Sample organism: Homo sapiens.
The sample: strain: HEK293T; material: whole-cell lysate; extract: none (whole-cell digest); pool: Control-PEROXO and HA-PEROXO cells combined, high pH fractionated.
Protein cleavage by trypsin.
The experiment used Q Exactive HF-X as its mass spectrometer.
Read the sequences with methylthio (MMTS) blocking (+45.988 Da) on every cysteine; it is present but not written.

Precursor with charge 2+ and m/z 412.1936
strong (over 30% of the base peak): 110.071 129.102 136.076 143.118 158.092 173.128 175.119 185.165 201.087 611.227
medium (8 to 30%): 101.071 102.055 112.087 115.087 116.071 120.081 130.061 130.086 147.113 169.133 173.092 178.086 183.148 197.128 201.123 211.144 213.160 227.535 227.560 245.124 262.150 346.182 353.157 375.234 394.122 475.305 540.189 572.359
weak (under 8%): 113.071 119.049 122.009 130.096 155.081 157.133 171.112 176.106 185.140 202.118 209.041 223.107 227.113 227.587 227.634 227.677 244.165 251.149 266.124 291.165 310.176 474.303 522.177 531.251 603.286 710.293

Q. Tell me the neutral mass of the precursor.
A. 822.373 Da, the result of (m/z minus 1.00728) times 2.

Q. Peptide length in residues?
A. 7 residues.

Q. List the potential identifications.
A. LVAECSR, fairly high

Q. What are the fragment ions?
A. 102.055 E immonium, 112.087 R-NH3 immonium, 158.092 y1-NH3, 175.119 y1, 185.165 a2, 213.160 b2, 245.124 y2-NH3, 262.150 y2, 394.122 y3-NH3, 522.177 y4-H2O, 540.189 y4, 611.227 y5, 710.293 y6